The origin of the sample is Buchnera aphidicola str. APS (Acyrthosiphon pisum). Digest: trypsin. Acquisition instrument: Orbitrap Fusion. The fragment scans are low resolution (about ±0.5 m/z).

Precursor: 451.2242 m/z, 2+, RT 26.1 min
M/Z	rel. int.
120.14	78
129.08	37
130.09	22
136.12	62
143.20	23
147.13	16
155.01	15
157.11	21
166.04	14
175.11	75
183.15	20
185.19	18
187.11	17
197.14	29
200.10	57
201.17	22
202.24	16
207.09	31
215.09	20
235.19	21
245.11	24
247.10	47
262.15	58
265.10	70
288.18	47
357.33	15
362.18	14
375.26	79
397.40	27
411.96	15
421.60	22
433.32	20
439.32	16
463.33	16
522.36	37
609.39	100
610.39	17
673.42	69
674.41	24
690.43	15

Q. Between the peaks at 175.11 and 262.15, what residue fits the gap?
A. The residue matching the gap of 87.04 is serine (S), residue mass 87.03.

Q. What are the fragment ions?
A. 609.39 y5, 375.26 y3, 120.14 F immonium, 175.11 y1, 265.10 a2, 136.12 Y immonium, 262.15 y2, 522.36 y4, 245.11 y2-NH3, 157.11 y1-H2O, 610.39 y5 isotope, 362.18 b3-H2O

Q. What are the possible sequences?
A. EYSFISR (confident)

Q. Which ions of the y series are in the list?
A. y1, y2, y3, y4 and y5.

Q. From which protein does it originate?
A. Sulfite reductase [NADPH] hemoprotein beta-component (cysI, P57502), residues 335 to 341.

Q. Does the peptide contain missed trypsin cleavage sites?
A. None present.

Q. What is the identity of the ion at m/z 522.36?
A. m/z 522.36 is assigned as y4, that is, the last 4 residues (FISR), charge 1+.